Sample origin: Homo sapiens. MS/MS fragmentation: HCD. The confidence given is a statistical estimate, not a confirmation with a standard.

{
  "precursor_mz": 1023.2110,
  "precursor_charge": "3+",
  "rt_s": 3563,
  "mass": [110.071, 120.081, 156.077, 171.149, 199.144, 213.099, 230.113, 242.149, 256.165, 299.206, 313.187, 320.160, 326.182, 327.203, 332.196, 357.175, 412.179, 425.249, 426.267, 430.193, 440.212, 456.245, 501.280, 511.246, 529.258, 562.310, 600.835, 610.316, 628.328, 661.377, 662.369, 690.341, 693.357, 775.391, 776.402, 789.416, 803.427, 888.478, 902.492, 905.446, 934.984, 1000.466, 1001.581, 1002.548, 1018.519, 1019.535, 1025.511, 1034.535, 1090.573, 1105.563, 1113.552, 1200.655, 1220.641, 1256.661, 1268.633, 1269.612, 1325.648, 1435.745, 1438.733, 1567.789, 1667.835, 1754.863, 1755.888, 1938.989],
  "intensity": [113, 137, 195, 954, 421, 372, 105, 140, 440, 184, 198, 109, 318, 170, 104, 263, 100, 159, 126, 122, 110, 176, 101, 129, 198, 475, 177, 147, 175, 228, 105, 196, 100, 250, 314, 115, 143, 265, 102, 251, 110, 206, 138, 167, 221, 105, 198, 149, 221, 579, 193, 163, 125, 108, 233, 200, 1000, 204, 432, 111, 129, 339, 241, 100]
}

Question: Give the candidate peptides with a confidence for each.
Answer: VVGAETAFLIQALSTQLGYSLEDVHVIGH
Reliability: 0.99

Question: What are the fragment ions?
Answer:
- 1325.648: y12
- 171.149: a2
- 1105.563: y10
- 562.310: y5
- 256.165: b3
- 1438.733: y13
- 199.144: b2
- 213.099: y2
- 1754.863: y16
- 326.182: y3
- 776.402: y7
- 888.478: b9
- 357.175: int VGAE
- 905.446: y8
- 775.391: b8
- 1268.633: y11
- 661.377: y6
- 1018.519: y9
- 1090.573: y20²⁺
- 313.187: int IQA
- 1025.511: y19-NH3²⁺
- 156.077: y1
- 299.206: a4
- 456.245: b5
- 628.328: b7
- 327.203: b4
- 1200.655: b12
- 425.249: y4
- 610.316: b7-H2O
- 242.149: int IQ
- 120.081: Imm-F
- 1667.835: y15
- 426.267: int LIQA
- 1220.641: y22²⁺
- 110.071: Imm-H
- 320.160: int TAF
- 230.113: int TQ
- 332.196: int AFL
- 1938.989: y18

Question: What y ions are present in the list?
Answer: y1, y2, y3, y4, y5, y6, y7, y8, y9, y10, y11, y12, y13, y15, y16, y18, y20 and y22.

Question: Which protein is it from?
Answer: Pancreatic lipase-related protein 2 (PNLIPRP2, P54317), residues 142 to 170.